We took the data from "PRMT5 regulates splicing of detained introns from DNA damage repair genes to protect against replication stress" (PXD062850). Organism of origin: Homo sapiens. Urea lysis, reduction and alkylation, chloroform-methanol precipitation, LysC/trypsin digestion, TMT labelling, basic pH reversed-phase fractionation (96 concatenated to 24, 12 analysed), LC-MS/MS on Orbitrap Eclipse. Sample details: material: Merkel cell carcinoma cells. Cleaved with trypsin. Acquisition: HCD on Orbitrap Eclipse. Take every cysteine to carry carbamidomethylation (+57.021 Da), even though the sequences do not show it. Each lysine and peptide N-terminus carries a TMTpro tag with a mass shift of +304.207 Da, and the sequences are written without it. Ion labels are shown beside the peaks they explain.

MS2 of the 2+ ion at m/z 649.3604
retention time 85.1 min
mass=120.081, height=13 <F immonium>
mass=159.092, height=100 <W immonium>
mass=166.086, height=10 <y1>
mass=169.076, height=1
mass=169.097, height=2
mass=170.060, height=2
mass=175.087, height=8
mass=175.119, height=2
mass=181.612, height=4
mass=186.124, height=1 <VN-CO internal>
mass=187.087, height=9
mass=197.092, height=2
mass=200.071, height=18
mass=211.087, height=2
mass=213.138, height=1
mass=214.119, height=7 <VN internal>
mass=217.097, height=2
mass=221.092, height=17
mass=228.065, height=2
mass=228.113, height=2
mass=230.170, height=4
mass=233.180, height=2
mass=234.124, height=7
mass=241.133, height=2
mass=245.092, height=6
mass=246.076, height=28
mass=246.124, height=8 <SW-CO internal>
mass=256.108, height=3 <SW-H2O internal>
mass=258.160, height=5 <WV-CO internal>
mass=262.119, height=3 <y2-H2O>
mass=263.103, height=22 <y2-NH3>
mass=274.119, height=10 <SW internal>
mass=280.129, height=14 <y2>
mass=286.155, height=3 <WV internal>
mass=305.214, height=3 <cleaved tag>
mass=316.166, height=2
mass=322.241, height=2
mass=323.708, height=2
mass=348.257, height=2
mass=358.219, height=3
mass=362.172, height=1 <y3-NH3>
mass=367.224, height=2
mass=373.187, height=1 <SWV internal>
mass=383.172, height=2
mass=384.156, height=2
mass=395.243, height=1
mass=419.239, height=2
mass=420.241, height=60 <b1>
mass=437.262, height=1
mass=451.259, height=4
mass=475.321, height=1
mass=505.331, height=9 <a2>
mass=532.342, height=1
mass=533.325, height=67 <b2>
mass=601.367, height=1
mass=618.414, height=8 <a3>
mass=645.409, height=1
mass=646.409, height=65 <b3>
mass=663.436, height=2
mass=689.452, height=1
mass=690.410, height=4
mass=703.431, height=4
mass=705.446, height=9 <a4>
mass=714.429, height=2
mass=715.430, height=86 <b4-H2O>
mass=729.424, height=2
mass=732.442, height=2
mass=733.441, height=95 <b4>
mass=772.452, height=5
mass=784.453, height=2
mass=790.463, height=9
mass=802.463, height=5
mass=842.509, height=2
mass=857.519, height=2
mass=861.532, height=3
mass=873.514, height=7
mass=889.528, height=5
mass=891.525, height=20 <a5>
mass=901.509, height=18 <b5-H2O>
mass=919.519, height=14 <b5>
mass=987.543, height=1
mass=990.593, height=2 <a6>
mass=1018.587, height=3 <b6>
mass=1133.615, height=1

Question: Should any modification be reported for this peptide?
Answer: No, nothing to report.

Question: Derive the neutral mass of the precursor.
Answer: 1296.706 Da, obtained as 2 × (m/z − 1.00728).

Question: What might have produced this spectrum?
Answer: DILSWVNF
Est. probability: 99%
Not ruled out: none in contention

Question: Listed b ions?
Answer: b1, b2, b3, b4, b5 and b6.

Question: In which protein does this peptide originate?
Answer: Midasin (MDN1, Q9NU22), residues 1604 to 1611.

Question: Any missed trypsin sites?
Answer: Missed sites: 0.

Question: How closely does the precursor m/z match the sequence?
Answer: We calculate m/z 649.3592, so the error is +1.8 ppm.